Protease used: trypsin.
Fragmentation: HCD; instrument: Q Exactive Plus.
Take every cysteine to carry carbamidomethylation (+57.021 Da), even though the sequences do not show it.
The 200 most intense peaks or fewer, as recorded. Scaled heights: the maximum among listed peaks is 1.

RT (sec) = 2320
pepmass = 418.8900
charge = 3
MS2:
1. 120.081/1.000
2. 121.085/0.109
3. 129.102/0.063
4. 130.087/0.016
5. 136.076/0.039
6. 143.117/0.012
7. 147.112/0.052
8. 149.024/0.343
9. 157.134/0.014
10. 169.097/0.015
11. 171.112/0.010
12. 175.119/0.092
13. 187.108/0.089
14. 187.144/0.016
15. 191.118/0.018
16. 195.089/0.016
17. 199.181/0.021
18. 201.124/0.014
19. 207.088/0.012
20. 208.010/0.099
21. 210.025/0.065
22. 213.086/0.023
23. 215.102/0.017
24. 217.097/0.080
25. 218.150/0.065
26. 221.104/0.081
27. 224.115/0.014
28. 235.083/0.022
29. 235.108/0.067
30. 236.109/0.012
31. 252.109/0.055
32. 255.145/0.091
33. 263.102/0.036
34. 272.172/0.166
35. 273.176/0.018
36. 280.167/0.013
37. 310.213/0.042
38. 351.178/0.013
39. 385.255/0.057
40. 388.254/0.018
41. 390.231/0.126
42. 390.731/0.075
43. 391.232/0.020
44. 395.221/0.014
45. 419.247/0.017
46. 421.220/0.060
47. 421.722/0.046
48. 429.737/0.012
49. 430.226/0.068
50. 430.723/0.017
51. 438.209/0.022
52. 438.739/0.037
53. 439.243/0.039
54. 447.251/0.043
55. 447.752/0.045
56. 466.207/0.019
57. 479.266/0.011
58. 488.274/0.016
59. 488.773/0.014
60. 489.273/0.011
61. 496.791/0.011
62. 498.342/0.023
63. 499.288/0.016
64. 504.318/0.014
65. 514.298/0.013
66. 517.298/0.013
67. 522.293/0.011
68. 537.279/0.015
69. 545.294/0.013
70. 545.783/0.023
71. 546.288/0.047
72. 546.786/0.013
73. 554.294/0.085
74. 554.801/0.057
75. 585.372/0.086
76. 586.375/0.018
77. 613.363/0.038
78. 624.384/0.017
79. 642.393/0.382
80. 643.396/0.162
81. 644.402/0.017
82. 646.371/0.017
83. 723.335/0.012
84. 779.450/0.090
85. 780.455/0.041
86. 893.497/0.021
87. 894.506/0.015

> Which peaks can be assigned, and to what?
175.12 = y1; 272.17 = y2; 385.26 = y3; 498.34 = y4; 585.37 = y5; 642.39 = y6; 779.45 = y7; 390.23 = y7(2+); 893.50 = y8; 447.25 = y8(2+); 496.79 = y9(2+); 554.29 = y10(2+); 263.10 = b2; 255.15 = y2-NH3; 624.38 = y6-H2O; 438.74 = y8-NH3(2+); 488.27 = y9-NH3(2+); 545.29 = y10-H2O(2+); 545.78 = y10-NH3(2+); 235.11 = a2; 187.11 = internal-DV-CO; 195.09 = internal-HG; 201.12 = internal-SL; 215.10 = internal-DV; 224.12 = internal-NH-CO; 252.11 = internal-NH; 351.18 = internal-VNH; 466.21 = internal-DVNH; 120.08 = immonium F; 121.09 = immonium F iso1; 236.11 = a2 iso1; 273.18 = y2 iso1; 390.73 = y7(2+) iso1; 391.23 = y7(2+) iso2; 439.24 = y8-NH3(2+) iso1; 447.75 = y8(2+) iso1; 488.77 = y9-NH3(2+) iso1; 489.27 = y9-NH3(2+) iso2; 554.80 = y10(2+) iso1; 586.38 = y5 iso1; 643.40 = y6 iso1; 644.40 = y6 iso2; 780.46 = y7 iso1; 894.51 = y8 iso1

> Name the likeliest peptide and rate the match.
1) FDVNHGSLIPR	confident

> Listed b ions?
b2.

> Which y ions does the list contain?
y1, y2, y3, y4, y5, y6, y7, y8, y9 and y10.

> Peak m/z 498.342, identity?
m/z 498.342 is y4: the last 4 residues (LIPR), charge 1+.

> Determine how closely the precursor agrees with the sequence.
The error is -2.8 ppm relative to the theoretical m/z of 418.8912.